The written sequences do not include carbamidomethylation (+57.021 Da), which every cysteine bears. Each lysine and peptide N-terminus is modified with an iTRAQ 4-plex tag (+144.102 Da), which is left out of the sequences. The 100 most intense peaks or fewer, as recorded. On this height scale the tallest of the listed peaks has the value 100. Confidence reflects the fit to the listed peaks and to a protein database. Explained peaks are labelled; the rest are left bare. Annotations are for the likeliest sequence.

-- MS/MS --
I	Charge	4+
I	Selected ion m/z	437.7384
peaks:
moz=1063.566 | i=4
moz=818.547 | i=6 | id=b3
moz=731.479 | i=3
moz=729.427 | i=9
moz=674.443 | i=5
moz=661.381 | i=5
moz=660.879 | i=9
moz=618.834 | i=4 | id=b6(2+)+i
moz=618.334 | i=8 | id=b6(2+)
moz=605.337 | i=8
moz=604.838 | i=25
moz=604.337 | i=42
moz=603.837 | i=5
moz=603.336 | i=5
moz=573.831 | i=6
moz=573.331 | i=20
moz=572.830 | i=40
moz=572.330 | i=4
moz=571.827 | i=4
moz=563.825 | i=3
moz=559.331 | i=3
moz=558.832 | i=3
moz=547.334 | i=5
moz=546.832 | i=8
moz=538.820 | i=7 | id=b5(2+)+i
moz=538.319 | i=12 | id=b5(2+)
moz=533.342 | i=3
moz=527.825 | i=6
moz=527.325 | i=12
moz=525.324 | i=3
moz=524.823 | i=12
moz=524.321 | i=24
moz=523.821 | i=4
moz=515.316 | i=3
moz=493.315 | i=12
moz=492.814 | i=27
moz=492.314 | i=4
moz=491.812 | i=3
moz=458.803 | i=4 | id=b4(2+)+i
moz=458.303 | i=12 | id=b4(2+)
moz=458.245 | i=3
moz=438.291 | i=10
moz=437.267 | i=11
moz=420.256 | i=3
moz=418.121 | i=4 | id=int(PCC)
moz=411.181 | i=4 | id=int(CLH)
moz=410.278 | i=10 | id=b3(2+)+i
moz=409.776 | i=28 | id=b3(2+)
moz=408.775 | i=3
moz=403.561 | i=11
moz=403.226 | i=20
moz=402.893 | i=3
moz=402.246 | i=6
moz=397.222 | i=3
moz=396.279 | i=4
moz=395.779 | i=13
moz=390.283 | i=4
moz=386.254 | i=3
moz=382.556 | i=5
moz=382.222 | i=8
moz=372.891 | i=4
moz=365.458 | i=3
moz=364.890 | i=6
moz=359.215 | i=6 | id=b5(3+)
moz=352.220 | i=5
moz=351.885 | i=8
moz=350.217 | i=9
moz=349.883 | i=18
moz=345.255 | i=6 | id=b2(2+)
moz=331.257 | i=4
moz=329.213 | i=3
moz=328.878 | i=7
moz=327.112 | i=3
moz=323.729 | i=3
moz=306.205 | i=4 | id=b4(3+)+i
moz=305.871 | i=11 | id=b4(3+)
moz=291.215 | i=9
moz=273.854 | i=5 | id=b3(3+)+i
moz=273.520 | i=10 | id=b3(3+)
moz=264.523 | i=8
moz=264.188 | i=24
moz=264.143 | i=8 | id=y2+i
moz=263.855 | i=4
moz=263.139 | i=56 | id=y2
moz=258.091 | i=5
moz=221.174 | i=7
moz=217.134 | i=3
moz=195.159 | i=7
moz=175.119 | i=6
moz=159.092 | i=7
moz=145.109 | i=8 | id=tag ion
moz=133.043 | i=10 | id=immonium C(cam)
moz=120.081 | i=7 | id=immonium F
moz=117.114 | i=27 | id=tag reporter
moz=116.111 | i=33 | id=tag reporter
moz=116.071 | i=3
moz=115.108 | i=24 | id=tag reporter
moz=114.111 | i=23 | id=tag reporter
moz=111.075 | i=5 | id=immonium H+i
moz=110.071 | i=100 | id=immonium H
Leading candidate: KKEPCCLHPF
P(correct): 0.99
Chemical formula: C70[13C]9H126N19[15N]3O18S2
Calculated mass: 1746.9275 Da
Explained intensity: 43%
Bond coverage: 6 of 9
Protein: Sperm-associated antigen 11B (Spag11b, Q3UW43)
Protein's organism: Mus musculus
Precursor neutral mass: 1746.924 Da
Order taken from the database: K1-K2, L7-H8, P9-F10

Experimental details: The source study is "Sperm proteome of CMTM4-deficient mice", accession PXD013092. Sample source (organism): Mus musculus. The sample: material: sperm; itraq mix: Cmtm4 knockout and wild type. Protease: trypsin. Instrument: Q Exactive.